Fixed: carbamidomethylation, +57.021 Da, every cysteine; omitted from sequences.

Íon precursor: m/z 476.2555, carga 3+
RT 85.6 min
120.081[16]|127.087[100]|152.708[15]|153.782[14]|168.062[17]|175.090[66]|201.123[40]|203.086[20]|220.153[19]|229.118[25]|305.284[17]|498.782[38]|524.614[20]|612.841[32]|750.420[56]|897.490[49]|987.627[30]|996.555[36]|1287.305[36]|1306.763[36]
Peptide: AMVEVFLNRGYK [fairly high]
Modifications: none
Formula: C65H103N17O17S
Theoretical neutral mass: 1425.7439 Da
Error: +0.6 ppm
Intensity explained: 55%
Backbone bonds with an ion: 4 of 11
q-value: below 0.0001
Measured neutral mass: 1425.745 Da
Stretches of unproven order: A1-M2, V3-E4, L7-K12
Peak annotations: 750.420 -> y6, 897.490 -> y7, 996.555 -> y8, 498.782 -> y8²⁺, 612.841 -> y10²⁺, 203.086 -> b2, 175.090 -> a2, 201.123 -> int(VE-CO), 229.118 -> int(VE), 120.081 -> immonium F

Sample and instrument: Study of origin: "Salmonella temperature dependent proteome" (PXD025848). The specimen is from Salmonella enterica subsp. enterica serovar Typhimurium str. 14028S. Experimental condition: strain: 14028s (NCTC 12023); genotype: wild type; material: whole cell lysate; treatment: growth temperature 20 °C; medium: LB medium. Proteins were proteolysed with trypsin. Mass spectrometer: Q Exactive.